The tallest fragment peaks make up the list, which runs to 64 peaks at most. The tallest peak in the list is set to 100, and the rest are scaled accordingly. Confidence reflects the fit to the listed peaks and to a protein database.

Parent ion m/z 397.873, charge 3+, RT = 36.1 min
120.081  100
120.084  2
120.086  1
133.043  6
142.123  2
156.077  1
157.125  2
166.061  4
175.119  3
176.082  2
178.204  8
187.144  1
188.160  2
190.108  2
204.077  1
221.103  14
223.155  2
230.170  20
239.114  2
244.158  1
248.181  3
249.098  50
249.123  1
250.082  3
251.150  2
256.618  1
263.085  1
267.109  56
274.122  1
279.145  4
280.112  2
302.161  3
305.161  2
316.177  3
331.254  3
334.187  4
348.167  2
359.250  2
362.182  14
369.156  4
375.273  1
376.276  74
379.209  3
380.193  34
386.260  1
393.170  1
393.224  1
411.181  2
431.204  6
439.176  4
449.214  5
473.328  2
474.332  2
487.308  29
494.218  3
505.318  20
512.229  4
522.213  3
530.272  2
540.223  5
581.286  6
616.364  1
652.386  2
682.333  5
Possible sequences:
#1 EHIC[Carbamidomethyl]FEK[TMT6plex] (secure)
Chemical formula: C50[13C]4H83N12[15N]O15S; Theoretical neutral mass: 1190.5957 Da; Backbone bonds with an ion: 5 of 6; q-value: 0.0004; From protein: Oxidoreductase NAD-binding domain-containing protein 1 (Oxnad1, Q8VE38); Protein's organism: Mus musculus; Measured neutral mass: 1190.597 Da; Order not fixed by the main ion series: E1-H2
Explained peaks:
* 376.28 = y1
* 505.32 = y2
* 652.39 = y3
* 267.11 = b2
* 380.19 = b3
* 540.22 = b4
* 359.25 = y1-NH3
* 487.31 = y2-H2O
* 244.16 = y2-H2O²⁺
* 249.10 = b2-H2O
* 362.18 = b3-H2O
* 522.21 = b4-H2O
* 239.11 = a2
* 512.23 = a4
* 223.16 = internal-HI-CO
* 251.15 = internal-HI
* 274.12 = internal-IC[Carbamidomethyl]
* 411.18 = internal-HIC[Carbamidomethyl]
* 120.08 = imm(F)
* 133.04 = imm(C(cam))
* 230.17 = whole tag

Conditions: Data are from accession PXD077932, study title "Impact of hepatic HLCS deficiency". Species of origin: Mus musculus. The sample was digested using trypsin. Precursors were fragmented using HCD; instrument: Orbitrap Fusion Lumos.